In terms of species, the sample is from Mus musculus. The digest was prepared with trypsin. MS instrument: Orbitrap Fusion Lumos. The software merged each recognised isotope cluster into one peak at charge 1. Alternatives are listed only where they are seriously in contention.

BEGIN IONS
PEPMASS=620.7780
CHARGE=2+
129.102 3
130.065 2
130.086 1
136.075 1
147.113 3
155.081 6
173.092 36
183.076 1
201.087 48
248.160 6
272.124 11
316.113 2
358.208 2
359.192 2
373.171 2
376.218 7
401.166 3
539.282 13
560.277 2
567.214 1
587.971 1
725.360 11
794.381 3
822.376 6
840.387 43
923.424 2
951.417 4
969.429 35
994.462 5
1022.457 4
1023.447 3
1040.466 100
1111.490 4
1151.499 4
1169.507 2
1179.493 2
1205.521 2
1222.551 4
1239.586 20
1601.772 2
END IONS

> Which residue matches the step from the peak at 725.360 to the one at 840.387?
The observed gap, 115.027, agrees with the residue mass of serine (S) with formylation, 115.027.

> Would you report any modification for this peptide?
Yes. Modification(s): formylation on S5.

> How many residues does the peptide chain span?
10 residues in total.

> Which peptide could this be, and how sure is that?
1. AEAES(+27.99)WYQTK	good, 90%

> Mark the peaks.
| m/z | ion |
|---|---|
| 1040.466 | y8 |
| 201.087 | b2 |
| 840.387 | y6 |
| 173.092 | a2 |
| 969.429 | y7 |
| 539.282 | y4 |
| 272.124 | b3 |
| 725.360 | y5 |
| 376.218 | y3 |
| 248.160 | y2 |
| 822.376 | y6-H2O |
| 951.417 | y7-H2O |
| 1151.499 | y9-H2O |
| 1022.457 | y8-H2O |
| 129.102 | y1-H2O |
| 147.113 | y1 |
| 1023.447 | y8-NH3 |
| 401.166 | b4 |
| 358.208 | y3-H2O |
| 1169.507 | y9 |
| 359.192 | y3-NH3 |
| 316.113 | internal AES(+27.99) |
| 373.171 | a4 |
| 183.076 | b2-H2O |
| 130.086 | y1-NH3 |
| 136.075 | imm Y |